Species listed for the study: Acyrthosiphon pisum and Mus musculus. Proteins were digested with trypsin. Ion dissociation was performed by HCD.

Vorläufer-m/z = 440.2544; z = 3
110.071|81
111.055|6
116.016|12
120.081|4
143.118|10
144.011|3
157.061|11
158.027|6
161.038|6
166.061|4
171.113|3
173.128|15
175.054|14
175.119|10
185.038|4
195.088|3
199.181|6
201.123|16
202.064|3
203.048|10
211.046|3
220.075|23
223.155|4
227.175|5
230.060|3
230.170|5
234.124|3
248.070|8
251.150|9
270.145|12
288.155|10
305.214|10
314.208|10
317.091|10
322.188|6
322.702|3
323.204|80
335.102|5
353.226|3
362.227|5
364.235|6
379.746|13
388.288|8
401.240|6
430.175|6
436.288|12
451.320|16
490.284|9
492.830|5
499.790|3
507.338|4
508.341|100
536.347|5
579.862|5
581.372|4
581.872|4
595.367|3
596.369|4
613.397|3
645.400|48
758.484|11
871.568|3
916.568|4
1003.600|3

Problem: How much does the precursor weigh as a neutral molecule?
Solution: Multiplying (m/z − 1.00728) by 3 gives a neutral mass of 1317.741 Da.

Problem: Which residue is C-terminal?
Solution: Lysine [K].

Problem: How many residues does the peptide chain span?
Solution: 9 residues in total.

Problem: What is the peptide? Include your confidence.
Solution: C(+57.02)SSILLHGK(+304.21) (99%)

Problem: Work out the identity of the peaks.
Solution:
  451.32 y1
  508.34 y2
  645.40 y3
  323.20 y3++
  758.48 y4
  379.75 y4++
  871.57 y5
  436.29 y5++
  492.83 y6++
  536.35 y7++
  579.86 y8++
  248.07 b2
  335.10 b3
  230.06 b2-H2O
  317.09 b3-H2O
  430.18 b4-H2O
  220.08 a2
  173.13 int(SI-CO)
  195.09 int(HG)
  199.18 int(IL-CO)
  201.12 int(SI)
  223.16 int(LH-CO)
  227.18 int(IL)
  251.15 int(LH)
  270.15 int(SSI-H2O)
  288.16 int(SSI)
  314.21 int(SIL)
  364.24 int(LLH)
  401.24 int(SSIL)
  110.07 imm H
  305.21 intact tag

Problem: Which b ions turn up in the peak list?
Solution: b2 and b3.

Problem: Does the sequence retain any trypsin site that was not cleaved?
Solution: The peptide contains none.